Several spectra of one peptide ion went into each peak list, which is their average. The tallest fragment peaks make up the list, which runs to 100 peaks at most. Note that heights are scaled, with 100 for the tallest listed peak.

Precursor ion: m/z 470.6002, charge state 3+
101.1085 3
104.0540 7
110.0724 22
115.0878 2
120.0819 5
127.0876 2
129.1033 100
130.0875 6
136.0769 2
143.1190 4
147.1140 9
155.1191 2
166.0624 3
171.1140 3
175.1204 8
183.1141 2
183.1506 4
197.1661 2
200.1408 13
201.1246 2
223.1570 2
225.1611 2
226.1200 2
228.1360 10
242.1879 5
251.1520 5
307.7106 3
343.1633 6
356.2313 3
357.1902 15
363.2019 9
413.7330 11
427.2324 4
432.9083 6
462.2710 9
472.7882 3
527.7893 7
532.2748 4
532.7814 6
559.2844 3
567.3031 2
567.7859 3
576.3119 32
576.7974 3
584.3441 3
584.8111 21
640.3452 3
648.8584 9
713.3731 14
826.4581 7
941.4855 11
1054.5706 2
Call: LKNLDLHNVSTR, near certain, 99%
Bond coverage: 10 of 11; Source protein: Protein-L-isoaspartate O-methyltransferase (pcm, P0A7A5); Protein positions: 117-128; Residues the ladder does not order: S10-T11
Labelled peaks: 576.3119 -> y5 | 110.0724 -> H immonium | 584.8111 -> y10^2 | 357.1902 -> y6^2 | 713.3731 -> y6 | 200.1408 -> NL-28 internal | 941.4855 -> y8 | 413.7330 -> y7^2 | 228.1360 -> NL internal | 363.2019 -> y3 | 648.8584 -> y11^2 | 462.2710 -> y4 | 175.1204 -> y1 | 826.4581 -> y7 | 527.7893 -> y9^2 | 343.1633 -> NLD internal | 432.9083 -> y11^3 | 251.1520 -> LH internal | 242.1879 -> b2 | 584.3441 -> b5 | 101.1085 -> K immonium | 356.2313 -> b3 | 640.3452 -> y11-17^2 | 559.2844 -> y5-17 | 225.1611 -> b2-17 | 1054.5706 -> y9 | 223.1570 -> LH-28 internal

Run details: Sample from Escherichia coli. Peptides were fragmented with HCD.